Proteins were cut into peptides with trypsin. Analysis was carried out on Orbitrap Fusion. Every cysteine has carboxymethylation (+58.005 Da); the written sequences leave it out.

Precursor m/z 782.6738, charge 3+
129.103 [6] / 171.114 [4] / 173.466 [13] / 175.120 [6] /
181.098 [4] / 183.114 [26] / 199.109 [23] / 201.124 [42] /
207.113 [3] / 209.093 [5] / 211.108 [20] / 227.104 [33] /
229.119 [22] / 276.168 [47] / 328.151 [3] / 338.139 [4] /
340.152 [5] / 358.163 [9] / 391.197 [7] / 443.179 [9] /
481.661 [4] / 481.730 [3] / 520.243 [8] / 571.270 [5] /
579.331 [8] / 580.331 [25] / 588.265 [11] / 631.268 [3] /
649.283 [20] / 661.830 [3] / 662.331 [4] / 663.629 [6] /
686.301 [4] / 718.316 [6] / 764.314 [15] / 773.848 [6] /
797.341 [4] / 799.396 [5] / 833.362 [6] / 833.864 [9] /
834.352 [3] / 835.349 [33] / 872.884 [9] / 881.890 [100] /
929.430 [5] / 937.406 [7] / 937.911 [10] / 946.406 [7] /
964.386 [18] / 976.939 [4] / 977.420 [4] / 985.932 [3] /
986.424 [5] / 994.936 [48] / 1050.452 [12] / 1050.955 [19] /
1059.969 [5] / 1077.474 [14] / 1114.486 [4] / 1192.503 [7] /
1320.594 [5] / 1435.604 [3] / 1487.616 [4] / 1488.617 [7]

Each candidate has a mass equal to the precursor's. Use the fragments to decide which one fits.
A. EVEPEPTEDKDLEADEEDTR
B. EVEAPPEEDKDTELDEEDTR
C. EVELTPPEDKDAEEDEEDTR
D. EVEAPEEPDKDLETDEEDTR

A
The b and y ion matches total 18 for A, 9 for B, 9 for C and 9 for D.

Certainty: 0.99
Matched peaks: 171.11 is internal PT-CO, 175.12 is y1, 181.10 is internal PT-H2O, 199.11 is internal PT, 201.12 is a2, 209.09 is internal EP-H2O, 211.11 is b2-H2O, 227.10 is internal EP, 229.12 is b2, 276.17 is y2, 328.15 is internal EPT, 340.15 is b3-H2O, 358.16 is b3, 391.20 is y3, 443.18 is internal PTED, 520.24 is y4, 631.27 is y5-H2O, 649.28 is y5, 663.63 is y17 3+, 686.30 is internal PTEDKD, 718.32 is y12 2+, 764.31 is y6, 833.36 is y14 2+, 833.86 is y14 2+ iso1, 835.35 is y7, 872.88 is y15-H2O 2+, 881.89 is y15 2+, 937.41 is y16-H2O 2+, 937.91 is y16-H2O 2+ iso1, 946.41 is y16 2+, 964.39 is y8, 985.93 is y17-H2O 2+, 986.42 is y17-NH3 2+, 994.94 is y17 2+, 1050.45 is y18-H2O 2+, 1050.96 is y18-NH3 2+, 1077.47 is y9, 1192.50 is y10, 1320.59 is y11